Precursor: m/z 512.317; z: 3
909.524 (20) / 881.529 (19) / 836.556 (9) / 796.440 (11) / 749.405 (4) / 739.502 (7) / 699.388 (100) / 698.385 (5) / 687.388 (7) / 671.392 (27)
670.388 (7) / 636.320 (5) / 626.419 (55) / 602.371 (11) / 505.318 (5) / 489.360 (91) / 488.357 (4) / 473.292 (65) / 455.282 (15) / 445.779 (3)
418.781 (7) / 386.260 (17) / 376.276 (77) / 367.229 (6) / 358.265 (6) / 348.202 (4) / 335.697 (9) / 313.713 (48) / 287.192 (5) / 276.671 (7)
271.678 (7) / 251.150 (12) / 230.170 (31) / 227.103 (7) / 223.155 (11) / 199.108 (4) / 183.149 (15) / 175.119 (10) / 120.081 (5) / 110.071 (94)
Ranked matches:
  [TMT6plex]-GVSPEPIHLK[TMT6plex] (confidence 0.99)
PTMs: a TMT 6/10/11-plex tag on the N-terminus and a TMT 6/10/11-plex tag on K10
Formula: C65[13C]8H121N15[15N]2O18
Explained intensity: 87%
Backbone bonds with an ion: 8 of 9
Protein: Dynamin-1-like protein (Dnm1l, O35303)
Position in protein: 137-146
Protein's organism: Rattus norvegicus
Precursor neutral mass: 1533.929 Da
Fragment matches:
110.071 → immonium H
199.108 → internal PE-CO
223.155 → internal IH-CO
227.103 → internal PE
230.170 → tag ion
251.150 → internal IH
287.192 → b1
313.713 → y3++
348.202 → internal PIH
358.265 → a2
376.276 → y1
386.260 → b2
418.781 → y5++
455.282 → b3-H2O
473.292 → b3
489.360 → y2
626.419 → y3
671.392 → a5
699.388 → b5
739.502 → y4
796.440 → b6
836.556 → y5
881.529 → a7
909.524 → b7

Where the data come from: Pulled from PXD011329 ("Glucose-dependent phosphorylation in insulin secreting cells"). In terms of species, the sample is from Rattus norvegicus. Experimental condition: strain: INS-1E; material: cell lysate; medium: Krebs-Ringer bicarbonate HEPES buffer; multiplexed conditions: high glucose 16.7 mM and low glucose 2.5 mM at 5, 30 and 60 min. Proteolysis was carried out with trypsin. Instrument of acquisition: LTQ Orbitrap Elite.